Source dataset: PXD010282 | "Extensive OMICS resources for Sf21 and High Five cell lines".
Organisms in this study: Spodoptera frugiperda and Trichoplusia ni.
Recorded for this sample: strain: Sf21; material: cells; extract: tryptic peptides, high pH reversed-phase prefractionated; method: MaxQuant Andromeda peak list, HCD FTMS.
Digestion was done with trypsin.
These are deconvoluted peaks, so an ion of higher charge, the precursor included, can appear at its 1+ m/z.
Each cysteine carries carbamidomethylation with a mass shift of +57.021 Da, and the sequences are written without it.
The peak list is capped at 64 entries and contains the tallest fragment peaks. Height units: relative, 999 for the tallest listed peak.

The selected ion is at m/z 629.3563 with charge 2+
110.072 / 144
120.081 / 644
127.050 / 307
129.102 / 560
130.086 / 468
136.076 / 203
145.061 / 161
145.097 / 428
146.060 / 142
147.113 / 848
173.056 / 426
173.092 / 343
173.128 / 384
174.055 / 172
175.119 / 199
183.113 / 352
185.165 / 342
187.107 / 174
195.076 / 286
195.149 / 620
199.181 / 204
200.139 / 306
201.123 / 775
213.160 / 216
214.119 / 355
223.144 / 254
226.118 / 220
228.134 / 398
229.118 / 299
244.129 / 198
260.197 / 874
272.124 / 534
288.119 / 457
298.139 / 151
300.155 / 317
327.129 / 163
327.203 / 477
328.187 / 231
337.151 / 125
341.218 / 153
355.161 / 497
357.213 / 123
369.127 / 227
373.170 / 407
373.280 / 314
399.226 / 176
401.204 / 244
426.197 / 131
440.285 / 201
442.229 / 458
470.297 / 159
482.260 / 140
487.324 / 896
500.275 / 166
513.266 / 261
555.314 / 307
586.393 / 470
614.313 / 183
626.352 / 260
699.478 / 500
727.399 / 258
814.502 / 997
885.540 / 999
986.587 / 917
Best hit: GDVTADLVNIIK (prob. 99%)
Modified residues: none; Monoisotopic mass: 1256.6976 Da; Precursor error: +0.3 ppm; Share of listed intensity explained: 74%; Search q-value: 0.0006
Fragment matches:
129.102  y1-18
130.086  y1-17
145.061  a2
145.097  internal TA-28
147.113  y1
173.056  b2
173.092  internal TA
173.128  internal VT-28
183.113  internal VT-18
185.165  internal LV-28
200.139  internal NI-28
201.123  internal VT
213.160  internal LV
214.119  internal VN
228.134  internal NI
229.118  internal DL
244.129  a3
260.197  y2
272.124  b3
288.119  internal TAD
300.155  internal ADL
327.203  internal LVN
328.187  internal DLV
341.218  internal NII
355.161  b4-18
373.170  b4
373.280  y3
399.226  internal ADLV
401.204  internal TADL
426.197  b5-18
440.285  internal LVNI
442.229  internal DLVN
470.297  y4-17
487.324  y4
586.393  y5
699.478  y6
814.502  y7
885.540  y8
986.587  y9